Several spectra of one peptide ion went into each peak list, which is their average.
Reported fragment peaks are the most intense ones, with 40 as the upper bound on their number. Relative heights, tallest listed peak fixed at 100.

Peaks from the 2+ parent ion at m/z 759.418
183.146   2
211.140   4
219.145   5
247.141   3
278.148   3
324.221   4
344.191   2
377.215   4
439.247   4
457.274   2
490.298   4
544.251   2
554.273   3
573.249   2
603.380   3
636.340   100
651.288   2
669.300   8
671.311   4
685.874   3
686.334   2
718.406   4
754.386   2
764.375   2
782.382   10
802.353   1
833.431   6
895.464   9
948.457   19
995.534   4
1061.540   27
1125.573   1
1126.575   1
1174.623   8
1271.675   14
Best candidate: FVPLLDDDIIVMK - high
PTMs: none; Elemental formula: C71H116N14O20S; Explained intensity: 85%; Backbone bonds with an ion: 11 of 12; Stretches of unproven order: M12-K13
Identified fragments:
183.146   2 int. PL-CO
211.140   4 int. PL
219.145   5 a2
247.141   3 b2
278.148   3 y2
324.221   4 int. PLL
344.191   2 b3
377.215   4 y3
439.247   4 int. PLLD
457.274   2 b4
490.298   4 y4
544.251   2 n/a
554.273   3 int. PLLDD
573.249   2 n/a
603.380   3 y5
636.340   100 y11++
651.288   2 n/a
669.300   8 int. PLLDDD
671.311   4 n/a
685.874   3 y12++
686.334   2 n/a
718.406   4 y6
754.386   2 n/a
764.375   2 n/a
782.382   10 n/a
802.353   1 n/a
833.431   6 y7
895.464   9 n/a
948.457   19 y8
995.534   4 n/a
1061.540   27 y9
1125.573   1 n/a
1126.575   1 n/a
1174.623   8 y10
1271.675   14 y11

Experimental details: Derived from Zea mays. Fragmentation was done with CID.